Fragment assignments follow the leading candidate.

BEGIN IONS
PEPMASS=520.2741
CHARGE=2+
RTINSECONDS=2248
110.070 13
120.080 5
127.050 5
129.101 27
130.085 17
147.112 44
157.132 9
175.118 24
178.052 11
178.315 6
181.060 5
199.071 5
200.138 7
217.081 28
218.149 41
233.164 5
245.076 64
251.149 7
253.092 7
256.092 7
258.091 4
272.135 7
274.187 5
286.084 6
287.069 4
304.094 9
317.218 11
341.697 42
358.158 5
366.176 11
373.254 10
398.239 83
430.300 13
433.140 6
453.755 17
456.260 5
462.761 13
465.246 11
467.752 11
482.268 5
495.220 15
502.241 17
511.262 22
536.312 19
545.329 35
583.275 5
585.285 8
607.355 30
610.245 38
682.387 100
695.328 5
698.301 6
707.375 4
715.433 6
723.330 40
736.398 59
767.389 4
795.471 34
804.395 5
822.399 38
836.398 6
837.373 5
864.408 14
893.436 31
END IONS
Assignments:
147.112  y1
218.149  y2
317.218  y3
430.300  y4
545.329  y5
682.387  y6
341.697  y6++
795.471  y7
398.239  y7++
462.761  y8++
245.076  b2
358.158  b3
495.220  b4
610.245  b5
723.330  b6
822.399  b7
893.436  b8
129.101  y1-H2O
130.085  y1-NH3
200.138  y2-H2O
453.755  y8-H2O++
804.395  b7-H2O
217.081  a2
511.262  parent-H2O++
251.149  internal-IH
253.092  internal-HD
366.176  internal-IHD
465.246  internal-HDIV
110.070  Imm-H
Candidate: DEIHDIVAK
Probability: 0.99
Modifications: none
Monoisotopic mass: 1038.5346 Da
Precursor mass error: -0.9 ppm
Bonds covered: 8 of 8

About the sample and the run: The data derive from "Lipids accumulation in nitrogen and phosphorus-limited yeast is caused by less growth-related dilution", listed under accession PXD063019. The study covers Yarrowia lipolytica and Rhodotorula toruloides. Sample conditions: strain: IFO0880; material: cells; method: label-free data-dependent acquisition, Orbitrap Fusion Lumos. Protease: trypsin. Precursor fragmentation: HCD.